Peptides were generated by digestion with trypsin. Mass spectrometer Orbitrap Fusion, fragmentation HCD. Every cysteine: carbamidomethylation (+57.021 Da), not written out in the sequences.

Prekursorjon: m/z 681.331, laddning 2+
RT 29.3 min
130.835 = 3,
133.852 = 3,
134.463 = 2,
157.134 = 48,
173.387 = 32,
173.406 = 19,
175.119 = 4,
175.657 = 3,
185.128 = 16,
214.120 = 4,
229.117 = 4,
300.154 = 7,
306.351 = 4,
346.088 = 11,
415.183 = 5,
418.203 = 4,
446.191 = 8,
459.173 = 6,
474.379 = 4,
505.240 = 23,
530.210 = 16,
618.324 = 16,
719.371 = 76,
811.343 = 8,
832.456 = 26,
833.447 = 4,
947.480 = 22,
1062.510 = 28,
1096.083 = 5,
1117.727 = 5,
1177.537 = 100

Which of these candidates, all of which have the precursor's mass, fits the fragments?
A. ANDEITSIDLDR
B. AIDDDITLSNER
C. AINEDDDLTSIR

Choice B, AIDDDITLSNER.

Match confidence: high
Interpreted peaks: 157.134 (a2) | 175.119 (y1) | 185.128 (b2) | 229.117 (internal ID) | 300.154 (b3) | 346.088 (internal DDD) | 415.183 (b4) | 418.203 (y3) | 459.173 (internal IDDD) | 505.240 (y4) | 530.210 (b5) | 618.324 (y5) | 719.371 (y6) | 832.456 (y7) | 947.480 (y8) | 1062.510 (y9) | 1177.537 (y10)